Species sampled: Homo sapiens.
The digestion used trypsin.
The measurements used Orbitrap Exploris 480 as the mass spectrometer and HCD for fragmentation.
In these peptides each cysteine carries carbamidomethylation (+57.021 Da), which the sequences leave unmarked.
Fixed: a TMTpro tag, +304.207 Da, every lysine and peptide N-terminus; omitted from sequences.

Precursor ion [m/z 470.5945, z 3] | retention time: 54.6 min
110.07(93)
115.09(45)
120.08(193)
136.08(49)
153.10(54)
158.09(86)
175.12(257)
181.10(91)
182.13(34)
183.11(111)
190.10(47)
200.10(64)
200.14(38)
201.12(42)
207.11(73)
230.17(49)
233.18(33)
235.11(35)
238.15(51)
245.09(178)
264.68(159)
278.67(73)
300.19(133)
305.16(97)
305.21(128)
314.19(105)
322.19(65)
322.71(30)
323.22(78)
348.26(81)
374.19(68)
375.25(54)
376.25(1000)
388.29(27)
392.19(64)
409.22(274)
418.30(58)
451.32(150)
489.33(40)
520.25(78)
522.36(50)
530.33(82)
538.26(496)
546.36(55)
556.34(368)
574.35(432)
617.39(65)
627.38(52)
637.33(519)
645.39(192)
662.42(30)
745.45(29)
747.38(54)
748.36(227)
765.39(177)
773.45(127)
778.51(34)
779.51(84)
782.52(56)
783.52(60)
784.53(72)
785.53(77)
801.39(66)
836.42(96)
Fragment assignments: y1 (175.12), y2 (322.19), y3 (409.22), y4 (538.26), y5 (637.33), y6 (765.39), y7 (836.42), b1 (376.25), b3 (574.35), b4 (645.39), b5 (773.45), y1-NH3 (158.09), y2-NH3 (305.16), y3-NH3 (392.19), y4-H2O (520.25), y6-H2O (747.38), y6-NH3 (748.36), y6-H2O++ (374.19), b3-H2O (556.34), b4-H2O (627.38), a1 (348.26), a3 (546.36), a4 (617.39), a5 (745.45), internal-AQ (200.10), internal-SF-CO (207.11), internal-SF (235.11), F immonium (120.08), cleaved tag (305.21)
Top hit: APTAQVESFR (99%)
Modified residues: only the fixed ones; Molecular formula: C56[13C]7H101N15[15N]2O19; Mass error: -1.3 ppm; Matched intensity: 69%; Bonds covered: 8 of 9; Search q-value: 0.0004; Taxon: Homo sapiens; Observed mass: 1408.762 Da; Order not fixed by the main ion series: P2-T3